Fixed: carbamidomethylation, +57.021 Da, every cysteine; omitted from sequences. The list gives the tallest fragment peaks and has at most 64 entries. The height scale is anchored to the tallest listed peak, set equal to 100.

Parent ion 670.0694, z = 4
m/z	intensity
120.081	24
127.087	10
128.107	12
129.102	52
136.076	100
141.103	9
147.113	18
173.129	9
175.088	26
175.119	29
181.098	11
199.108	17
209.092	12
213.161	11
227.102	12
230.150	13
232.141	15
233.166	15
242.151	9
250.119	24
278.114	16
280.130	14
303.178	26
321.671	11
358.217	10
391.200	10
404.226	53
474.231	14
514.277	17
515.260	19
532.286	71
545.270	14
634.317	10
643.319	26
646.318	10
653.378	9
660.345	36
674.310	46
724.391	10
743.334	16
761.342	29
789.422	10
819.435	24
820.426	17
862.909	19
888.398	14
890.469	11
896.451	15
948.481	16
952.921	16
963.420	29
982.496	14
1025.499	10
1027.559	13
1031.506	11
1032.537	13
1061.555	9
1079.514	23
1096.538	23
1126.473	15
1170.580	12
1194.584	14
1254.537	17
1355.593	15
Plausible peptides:
- SRTEAESW(ox)YQTKYEELQQTAGR (0.75)
Measured neutral mass: 2676.248 Da
Fragment annotation: 136.076 = Y immonium, 532.286 = y5, 404.226 = y4, 674.310 = b6, 660.345 = y6, 761.342 = b7, 175.119 = y1, 963.420 = b8, 643.319 = y6-17, 303.178 = y3, 515.260 = y5-17, 514.277 = y5-18, 1254.537 = b10, 743.334 = b7-18, 952.921 = b15^2, 1126.473 = b9, 232.141 = y2, 1355.593 = b11, 545.270 = b5, 1194.584 = y10, 888.398 = b14^2, 474.231 = b4, 230.150 = int TK, 321.671 = y6-18^2, 1031.506 = y9, 646.318 = a6, 242.151 = int LQ

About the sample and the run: The sample comes from Homo sapiens. Experimental condition: material: integrin adhesion complexes from keratinocytes; time: 72 h culture; extract: DTBP-crosslinked integrin adhesion complex isolation, in-gel trypsin digestion. Proteins were cut into peptides with trypsin. Instrument = Q Exactive HF.